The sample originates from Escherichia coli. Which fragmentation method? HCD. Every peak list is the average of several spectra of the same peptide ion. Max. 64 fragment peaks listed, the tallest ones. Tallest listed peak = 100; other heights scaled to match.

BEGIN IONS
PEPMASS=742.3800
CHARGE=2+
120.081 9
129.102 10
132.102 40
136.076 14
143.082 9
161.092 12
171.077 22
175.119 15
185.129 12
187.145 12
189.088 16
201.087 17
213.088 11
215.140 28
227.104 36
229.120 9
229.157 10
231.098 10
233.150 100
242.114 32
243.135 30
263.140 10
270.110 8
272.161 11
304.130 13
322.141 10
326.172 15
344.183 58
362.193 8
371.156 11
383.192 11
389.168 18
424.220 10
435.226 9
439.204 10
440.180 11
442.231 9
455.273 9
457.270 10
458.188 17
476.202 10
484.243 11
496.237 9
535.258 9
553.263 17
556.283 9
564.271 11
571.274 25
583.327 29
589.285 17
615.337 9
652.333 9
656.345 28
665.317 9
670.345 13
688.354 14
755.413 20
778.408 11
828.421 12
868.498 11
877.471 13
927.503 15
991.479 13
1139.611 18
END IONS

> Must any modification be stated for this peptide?
None.

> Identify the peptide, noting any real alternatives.
1) STAESIVYSALETL - 99%

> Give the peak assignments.
m/z 132.102: y1
m/z 136.076: immonium Y
m/z 161.092: a2
m/z 171.077: b2-H2O
m/z 185.129: internal AL
m/z 189.088: b2
m/z 201.087: internal AE
m/z 213.088: internal ET-H2O
m/z 215.140: y2-H2O
m/z 231.098: internal ET
m/z 233.150: y2
m/z 242.114: b3-H2O
m/z 243.135: internal LE
m/z 263.140: internal VY
m/z 272.161: internal SAL
m/z 304.130: internal YSA-H2O
m/z 322.141: internal YSA
m/z 344.183: y3-H2O
m/z 362.193: y3
m/z 371.156: b4-H2O
m/z 389.168: b4
m/z 435.226: internal YSAL
m/z 457.270: y4-H2O
m/z 458.188: b5-H2O
m/z 476.202: b5
m/z 571.274: b6-H2O
m/z 589.285: b6
m/z 615.337: y6-H2O
m/z 670.345: b7-H2O
m/z 688.354: b7
m/z 778.408: y7-H2O
m/z 877.471: y8-H2O
m/z 991.479: b10-H2O

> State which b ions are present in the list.
b2, b4, b5, b6 and b7.

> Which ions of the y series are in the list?
y1, y2 and y3.